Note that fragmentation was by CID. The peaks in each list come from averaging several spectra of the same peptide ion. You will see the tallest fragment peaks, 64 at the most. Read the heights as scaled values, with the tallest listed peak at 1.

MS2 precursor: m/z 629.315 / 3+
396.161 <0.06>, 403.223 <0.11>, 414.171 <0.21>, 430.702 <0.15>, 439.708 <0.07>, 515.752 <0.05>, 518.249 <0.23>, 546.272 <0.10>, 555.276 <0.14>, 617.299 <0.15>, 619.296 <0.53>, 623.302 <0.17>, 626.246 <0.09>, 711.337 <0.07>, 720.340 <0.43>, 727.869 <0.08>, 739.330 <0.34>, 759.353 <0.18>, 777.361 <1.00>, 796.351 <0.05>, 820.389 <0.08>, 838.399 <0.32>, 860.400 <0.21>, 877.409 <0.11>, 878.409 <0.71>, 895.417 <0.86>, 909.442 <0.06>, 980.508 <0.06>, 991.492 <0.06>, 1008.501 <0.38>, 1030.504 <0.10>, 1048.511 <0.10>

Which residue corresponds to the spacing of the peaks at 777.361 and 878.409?
The spacing comes out at 101.048. That corresponds to threonine (T), residue mass 101.048.

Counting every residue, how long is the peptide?
Number of residues: 17.

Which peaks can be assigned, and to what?
403.223 y3, 518.249 y4, 619.296 y5, 720.340 y6, 777.361 y7, 878.409 y8, 439.708 y8^2, 991.492 y9, 1048.511 y10, 414.171 b3, 626.246 b5, 739.330 b6, 838.399 b7, 895.417 b8, 1008.501 b9, 555.276 b10^2, 759.353 y7-H2O, 860.400 y8-H2O, 430.702 y8-H2O^2, 1030.504 y10-H2O, 515.752 y10-H2O^2, 727.869 y14-H2O^2, 396.161 b3-H2O, 820.389 b7-H2O, 877.409 b8-H2O, 546.272 b10-H2O^2, 711.337 a6, 980.508 a9, 623.302 parent-H2O^3

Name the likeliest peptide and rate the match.
EFHPDLVGLTGTTDEVR
Est. probability: 99%

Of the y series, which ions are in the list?
y3, y4, y5, y6, y7, y8, y9 and y10.

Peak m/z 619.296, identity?
That's y5 at m/z 619.296, in other words the last 5 residues (TDEVR), charge 1+.